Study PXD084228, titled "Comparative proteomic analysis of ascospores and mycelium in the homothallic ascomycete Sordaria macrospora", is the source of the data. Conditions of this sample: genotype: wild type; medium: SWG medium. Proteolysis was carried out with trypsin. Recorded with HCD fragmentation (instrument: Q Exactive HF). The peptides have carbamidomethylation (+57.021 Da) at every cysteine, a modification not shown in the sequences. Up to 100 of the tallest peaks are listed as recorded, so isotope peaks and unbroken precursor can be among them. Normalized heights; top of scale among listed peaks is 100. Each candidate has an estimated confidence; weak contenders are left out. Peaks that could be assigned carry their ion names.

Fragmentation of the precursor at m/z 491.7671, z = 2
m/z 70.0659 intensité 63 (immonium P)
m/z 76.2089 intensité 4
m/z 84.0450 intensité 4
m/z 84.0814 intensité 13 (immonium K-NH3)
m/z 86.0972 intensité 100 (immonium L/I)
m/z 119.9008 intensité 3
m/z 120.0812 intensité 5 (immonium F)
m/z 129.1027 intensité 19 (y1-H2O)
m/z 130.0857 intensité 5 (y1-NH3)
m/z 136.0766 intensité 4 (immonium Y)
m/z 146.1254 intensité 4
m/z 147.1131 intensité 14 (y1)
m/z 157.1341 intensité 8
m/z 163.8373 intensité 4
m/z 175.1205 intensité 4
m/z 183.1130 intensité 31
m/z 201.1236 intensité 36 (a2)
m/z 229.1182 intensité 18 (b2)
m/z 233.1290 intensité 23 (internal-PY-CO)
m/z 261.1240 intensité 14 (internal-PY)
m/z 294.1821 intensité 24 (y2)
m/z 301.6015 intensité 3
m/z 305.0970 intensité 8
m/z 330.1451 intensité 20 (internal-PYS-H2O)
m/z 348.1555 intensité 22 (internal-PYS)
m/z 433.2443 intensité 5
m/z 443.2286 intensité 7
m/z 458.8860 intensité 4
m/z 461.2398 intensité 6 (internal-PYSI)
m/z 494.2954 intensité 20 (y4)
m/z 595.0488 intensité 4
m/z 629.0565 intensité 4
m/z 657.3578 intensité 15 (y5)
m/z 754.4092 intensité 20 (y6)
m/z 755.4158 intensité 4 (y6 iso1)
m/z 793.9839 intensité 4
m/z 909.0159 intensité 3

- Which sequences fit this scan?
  {"LDPYSIFK": 0.99}

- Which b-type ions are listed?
  b2.

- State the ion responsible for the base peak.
  The annotation at m/z 86.0972 is immonium L/I, which stands for the immonium ion of leucine or isoleucine.

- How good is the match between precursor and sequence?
  Using the theoretical m/z of 491.7658, one obtains an error of +2.6 ppm.